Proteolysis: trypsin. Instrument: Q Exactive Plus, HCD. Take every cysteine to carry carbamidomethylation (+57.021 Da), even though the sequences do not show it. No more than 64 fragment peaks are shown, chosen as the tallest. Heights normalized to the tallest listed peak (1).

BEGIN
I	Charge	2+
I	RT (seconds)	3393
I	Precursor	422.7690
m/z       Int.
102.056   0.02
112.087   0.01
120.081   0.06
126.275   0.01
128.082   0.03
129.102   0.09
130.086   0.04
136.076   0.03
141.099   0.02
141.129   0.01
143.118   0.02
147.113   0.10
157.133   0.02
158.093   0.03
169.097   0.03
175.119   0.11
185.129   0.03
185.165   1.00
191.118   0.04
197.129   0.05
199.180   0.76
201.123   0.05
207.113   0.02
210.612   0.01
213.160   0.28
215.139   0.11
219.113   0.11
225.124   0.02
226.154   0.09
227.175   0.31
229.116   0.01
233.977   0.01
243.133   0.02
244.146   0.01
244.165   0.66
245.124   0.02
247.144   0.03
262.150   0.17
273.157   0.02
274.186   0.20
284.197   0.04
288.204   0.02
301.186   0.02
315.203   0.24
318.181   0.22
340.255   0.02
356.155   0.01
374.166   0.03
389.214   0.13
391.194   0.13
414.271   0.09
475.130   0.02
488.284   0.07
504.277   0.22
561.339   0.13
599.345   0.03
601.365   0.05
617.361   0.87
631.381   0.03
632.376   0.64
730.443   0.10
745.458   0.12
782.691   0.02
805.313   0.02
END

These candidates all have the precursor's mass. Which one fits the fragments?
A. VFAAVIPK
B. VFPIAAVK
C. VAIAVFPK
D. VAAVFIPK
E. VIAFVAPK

E

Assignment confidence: confident
Peak identities: 185.165 [a2], 244.165 [y2], 632.376 [y6], 213.160 [b2], 315.203 [y3], 318.181 [internal AFV], 561.339 [y5], 745.458 [y7], 219.113 [internal AF], 147.113 [y1], 226.154 [y2-H2O], 129.102 [y1-H2O], 414.271 [y4], 120.081 [imm(F)], 601.365 [b6], 130.086 [y1-NH3], 191.118 [internal AF-CO], 284.197 [b3], 185.129 [internal IA], 169.097 [internal AP], 247.144 [internal FV], 157.133 [internal IA-CO]